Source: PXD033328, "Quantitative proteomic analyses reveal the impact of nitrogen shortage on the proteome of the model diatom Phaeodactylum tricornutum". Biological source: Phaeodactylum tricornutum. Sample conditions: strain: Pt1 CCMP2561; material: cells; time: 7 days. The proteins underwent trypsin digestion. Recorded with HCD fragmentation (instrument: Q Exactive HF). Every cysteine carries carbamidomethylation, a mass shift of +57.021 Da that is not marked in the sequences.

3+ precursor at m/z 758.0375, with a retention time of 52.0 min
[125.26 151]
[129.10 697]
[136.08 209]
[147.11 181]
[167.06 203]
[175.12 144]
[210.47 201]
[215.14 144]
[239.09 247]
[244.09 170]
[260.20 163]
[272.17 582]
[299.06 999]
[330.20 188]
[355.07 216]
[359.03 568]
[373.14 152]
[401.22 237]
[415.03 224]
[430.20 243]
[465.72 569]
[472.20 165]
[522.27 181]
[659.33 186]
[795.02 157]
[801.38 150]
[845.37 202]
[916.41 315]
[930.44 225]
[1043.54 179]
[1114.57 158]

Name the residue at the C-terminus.
Arginine (R).

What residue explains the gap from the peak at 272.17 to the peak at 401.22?
Between the peaks lies a gap of 129.05, matching glutamate (E), for which the residue mass is 129.04.

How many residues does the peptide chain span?
Peptide length = 21 residues.

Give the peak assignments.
{"175.12": "y1 +R", "272.17": "y2 +P", "401.22": "y3 +E", "845.37": "y7", "916.41": "y8 +A", "659.33": "b6", "430.20": "b8^2+ +AE", "930.44": "b9 +A", "465.72": "b9^2+", "522.27": "b10^2+ +L", "1114.57": "b11 +A", "215.14": "a2"}

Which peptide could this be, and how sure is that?
LEAHHAAEALAEIAQNSDEPR (high)